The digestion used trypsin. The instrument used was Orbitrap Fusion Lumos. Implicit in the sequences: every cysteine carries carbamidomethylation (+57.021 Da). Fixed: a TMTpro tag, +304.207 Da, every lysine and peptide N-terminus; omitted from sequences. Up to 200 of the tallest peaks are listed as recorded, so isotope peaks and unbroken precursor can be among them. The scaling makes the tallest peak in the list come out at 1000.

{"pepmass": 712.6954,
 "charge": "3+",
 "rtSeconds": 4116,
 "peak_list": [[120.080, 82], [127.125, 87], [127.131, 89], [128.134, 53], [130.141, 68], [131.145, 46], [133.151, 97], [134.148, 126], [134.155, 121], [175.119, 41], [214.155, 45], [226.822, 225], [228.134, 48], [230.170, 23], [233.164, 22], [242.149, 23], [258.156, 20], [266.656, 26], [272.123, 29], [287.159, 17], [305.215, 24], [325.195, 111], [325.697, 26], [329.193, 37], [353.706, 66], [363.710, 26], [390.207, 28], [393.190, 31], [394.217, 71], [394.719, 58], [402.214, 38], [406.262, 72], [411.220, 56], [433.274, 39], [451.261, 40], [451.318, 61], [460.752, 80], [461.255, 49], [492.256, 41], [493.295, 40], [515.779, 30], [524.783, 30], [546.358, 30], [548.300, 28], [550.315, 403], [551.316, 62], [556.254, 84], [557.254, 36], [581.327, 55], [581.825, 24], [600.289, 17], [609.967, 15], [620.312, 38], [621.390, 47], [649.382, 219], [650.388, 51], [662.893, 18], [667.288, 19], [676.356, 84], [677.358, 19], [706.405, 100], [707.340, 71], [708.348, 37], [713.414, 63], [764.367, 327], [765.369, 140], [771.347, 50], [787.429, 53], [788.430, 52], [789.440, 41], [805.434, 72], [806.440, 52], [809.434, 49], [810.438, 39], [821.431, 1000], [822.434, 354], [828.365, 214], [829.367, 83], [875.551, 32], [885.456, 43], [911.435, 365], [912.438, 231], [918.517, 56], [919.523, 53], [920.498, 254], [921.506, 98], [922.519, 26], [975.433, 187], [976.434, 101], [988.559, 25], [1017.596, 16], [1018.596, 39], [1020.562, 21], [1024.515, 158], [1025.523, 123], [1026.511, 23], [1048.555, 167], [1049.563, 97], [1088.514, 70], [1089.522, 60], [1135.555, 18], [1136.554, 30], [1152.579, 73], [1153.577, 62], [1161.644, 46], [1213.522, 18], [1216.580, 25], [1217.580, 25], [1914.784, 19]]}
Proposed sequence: TSGVGDVQLFGSQYAM[Oxidation]R
Certainty: 99%
Runners-up: n/a
Molecular formula: C86[13C]7H147N23[15N]2O30S
Precursor mass error: +0.1 ppm
Share of listed intensity explained: 74%
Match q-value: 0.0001
Neutral mass: 2135.064 Da
Peaks accounted for:
175.119  y1
393.190  y3
556.254  y4
771.347  y6
828.365  y7
975.433  y8
1088.514  y9
1216.580  y10
406.262  b1
493.295  b2
550.315  b3
649.382  b4
706.405  b5
821.431  b6
920.498  b7
1048.555  b8
1161.644  b9
258.156  y2-CH4SO
329.193  y3-CH4SO
492.256  y4-CH4SO
620.312  y5-CH4SO
667.288  y5-NH3
764.367  y7-CH4SO
911.435  y8-CH4SO
1024.515  y9-CH4SO
1152.579  y10-CH4SO
621.390  a4
1020.562  a8
214.155  QL-CO internal
228.134  VQ internal
242.149  QL internal
272.123  VGD internal
120.080  immonium F
305.215  intact tag
127.125  reporter
127.131  reporter
128.134  reporter
130.141  reporter
131.145  reporter
133.151  reporter
134.148  reporter
134.155  reporter
551.316  b3 13C
557.254  y4 13C
650.388  b4 13C
765.369  y7-CH4SO 13C
822.434  b6 13C
829.367  y7 13C
912.438  y8-CH4SO 13C
921.506  b7 13C
976.434  y8 13C
1025.523  y9-CH4SO 13C
1049.563  b8 13C
1089.522  y9 13C
1153.577  y10-CH4SO 13C
1217.580  y10 13C
Probable second peptide in the scan: AGDQIQSGVDAAIKPGNTLPMR (4+, m/z 712.65): b2 433.274, b3 548.300, b4 676.356, b5 789.440, y8 885.456